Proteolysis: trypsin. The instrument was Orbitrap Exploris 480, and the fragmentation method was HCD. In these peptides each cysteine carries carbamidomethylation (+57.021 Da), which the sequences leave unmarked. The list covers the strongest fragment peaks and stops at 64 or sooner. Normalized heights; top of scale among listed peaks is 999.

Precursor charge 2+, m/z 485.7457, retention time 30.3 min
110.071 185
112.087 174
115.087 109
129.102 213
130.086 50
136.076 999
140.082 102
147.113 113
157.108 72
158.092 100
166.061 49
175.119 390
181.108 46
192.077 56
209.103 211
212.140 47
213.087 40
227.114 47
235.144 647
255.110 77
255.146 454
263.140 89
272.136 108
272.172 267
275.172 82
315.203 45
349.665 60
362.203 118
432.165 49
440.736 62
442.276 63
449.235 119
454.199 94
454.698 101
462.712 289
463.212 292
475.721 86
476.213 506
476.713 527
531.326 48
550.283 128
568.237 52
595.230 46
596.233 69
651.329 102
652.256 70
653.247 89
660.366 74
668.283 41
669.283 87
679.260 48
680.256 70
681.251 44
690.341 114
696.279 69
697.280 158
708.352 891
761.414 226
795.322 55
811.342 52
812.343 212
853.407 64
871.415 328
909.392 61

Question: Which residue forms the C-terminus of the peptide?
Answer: Lysine, i.e. K.

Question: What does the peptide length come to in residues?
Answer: 10 residues in total.

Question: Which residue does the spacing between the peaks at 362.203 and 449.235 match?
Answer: The residue matching the gap of 87.032 is serine (S), residue mass 87.032.

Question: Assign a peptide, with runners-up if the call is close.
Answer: VYGTTSSGAK (prob. 0.99)

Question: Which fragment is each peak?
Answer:
  129.102 y1-H2O
  130.086 y1-NH3
  136.076 imm. Y
  147.113 y1
  235.144 a2
  263.140 b2
  275.172 y3
  362.203 y4
  449.235 y5
  550.283 y6
  651.329 y7
  690.341 y8-H2O
  708.352 y8
  853.407 y9-H2O
  871.415 y9

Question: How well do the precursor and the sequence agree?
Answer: +0.1 ppm, based on a calculated m/z of 485.7456.

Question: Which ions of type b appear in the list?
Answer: b2.